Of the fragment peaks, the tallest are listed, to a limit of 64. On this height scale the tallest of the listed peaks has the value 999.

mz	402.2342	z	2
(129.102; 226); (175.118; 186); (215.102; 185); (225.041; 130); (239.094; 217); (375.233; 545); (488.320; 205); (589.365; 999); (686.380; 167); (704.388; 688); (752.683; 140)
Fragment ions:
175.118  y1
375.233  y3
488.320  y4
589.365  y5
704.388  y6
215.102  b2
686.380  y6-H2O
Sequence: VDTLVTR
How sure: almost certain, 99%
Next best: none in contention
Molecular formula: C34H62N10O12
Intensity explained: 81%
Backbone bonds with an ion: 5 of 6
Taxon: Vibrio cholerae
Observed mass: 802.454 Da

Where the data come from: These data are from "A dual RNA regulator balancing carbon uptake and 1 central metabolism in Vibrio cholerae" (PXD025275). Sample origin: Vibrio cholerae O1 biovar El Tor str. N16961. Conditions of this sample: material: cell lysate immunoprecipitate; genotype: wild type with empty vector control; treatment: anti-FLAG pull-down; medium: LB; time: mid-log phase. Protease: trypsin. Run on Q Exactive Plus, fragmented with HCD.